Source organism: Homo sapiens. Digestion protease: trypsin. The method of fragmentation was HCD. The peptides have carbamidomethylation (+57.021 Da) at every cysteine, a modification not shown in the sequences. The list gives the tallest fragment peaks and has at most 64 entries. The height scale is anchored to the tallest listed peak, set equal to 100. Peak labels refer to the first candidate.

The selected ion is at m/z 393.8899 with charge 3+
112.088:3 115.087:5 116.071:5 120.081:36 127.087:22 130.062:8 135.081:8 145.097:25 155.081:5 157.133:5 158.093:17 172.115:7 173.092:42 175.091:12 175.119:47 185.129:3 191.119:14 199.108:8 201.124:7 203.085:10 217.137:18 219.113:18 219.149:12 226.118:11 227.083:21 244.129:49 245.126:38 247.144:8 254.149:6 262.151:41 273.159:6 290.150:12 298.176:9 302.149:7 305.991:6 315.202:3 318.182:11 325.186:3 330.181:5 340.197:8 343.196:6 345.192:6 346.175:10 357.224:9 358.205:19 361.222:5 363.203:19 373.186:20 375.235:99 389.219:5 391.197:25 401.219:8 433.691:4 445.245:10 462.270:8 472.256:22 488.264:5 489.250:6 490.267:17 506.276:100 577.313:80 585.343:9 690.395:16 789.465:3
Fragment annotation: 112.088 = R-NH3 immonium, 120.081 = F immonium, 145.097 = a2, 155.081 = b2-H2O, 157.133 = int(LA-CO), 158.093 = y1-NH3, 173.092 = b2, 175.091 = int(AM-CO), 175.119 = y1, 185.129 = int(LA), 191.119 = int(AF-CO), 201.124 = int(LS), 203.085 = int(AM), 219.113 = int(AF), 219.149 = int(FV-CO), 226.118 = b3-H2O, 244.129 = b3, 245.126 = y2-NH3, 247.144 = int(FV), 262.151 = y2, 290.150 = int(AAF), 318.182 = int(AFV), 357.224 = y3-H2O, 358.205 = y3-NH3, 363.203 = a4, 373.186 = b4-H2O, 375.235 = y3, 389.219 = int(AAFV), 391.197 = b4, 462.270 = a5, 472.256 = b5-H2O, 488.264 = y4-H2O, 489.250 = y4-NH3, 490.267 = b5, 506.276 = y4, 577.313 = y5, 585.343 = b6-H2O, 690.395 = y6, 789.465 = y7
Top candidate: TAAFVLAMLSR (confidence 99%)
PTMs: none
Molecular formula: C53H90N14O14S
Theoretical neutral mass: 1178.6482 Da
Precursor error: -0.2 ppm
Explained intensity: 81%
Order not shown by the fragments: T1-A2